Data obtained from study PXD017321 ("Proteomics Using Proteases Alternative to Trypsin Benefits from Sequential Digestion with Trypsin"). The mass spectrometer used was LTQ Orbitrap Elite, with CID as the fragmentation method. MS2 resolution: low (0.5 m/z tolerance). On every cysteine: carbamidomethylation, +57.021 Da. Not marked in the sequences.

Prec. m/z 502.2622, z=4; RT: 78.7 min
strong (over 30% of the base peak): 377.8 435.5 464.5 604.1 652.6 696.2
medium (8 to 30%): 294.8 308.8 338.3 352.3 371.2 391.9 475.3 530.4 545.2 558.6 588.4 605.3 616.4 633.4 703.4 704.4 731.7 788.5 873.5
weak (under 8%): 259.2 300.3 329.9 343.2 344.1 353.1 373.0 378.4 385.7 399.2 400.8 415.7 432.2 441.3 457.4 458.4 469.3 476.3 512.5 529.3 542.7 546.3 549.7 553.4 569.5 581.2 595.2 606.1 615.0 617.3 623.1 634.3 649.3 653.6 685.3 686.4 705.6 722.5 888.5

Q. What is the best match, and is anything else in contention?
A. DRCLASPPVEHWAKVLQ (99%)

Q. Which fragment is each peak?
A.
* 558.6 = y5
* 604.1 = y10^2+
* 652.6 = y11^2+
* 435.5 = y11^3+
* 696.2 = y12^2+
* 464.5 = y12^3+
* 731.7 = y13^2+
* 432.2 = b3
* 545.2 = b4
* 616.4 = b5
* 308.8 = b5^2+
* 703.4 = b6
* 352.3 = b6^2+
* 685.3 = b6-H2O
* 588.4 = a5
* 546.3 = b4 isotope
* 617.3 = b5 isotope

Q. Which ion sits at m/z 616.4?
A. m/z 616.4 is assigned as b5, that is, the first 5 residues (DRCLA), charge 1+.

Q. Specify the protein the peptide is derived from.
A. Putative alpha,alpha-trehalose-phosphate synthase [UDP-forming] 106 kDa subunit (SPAC2E11.16c, O14081), residues 434 to 450.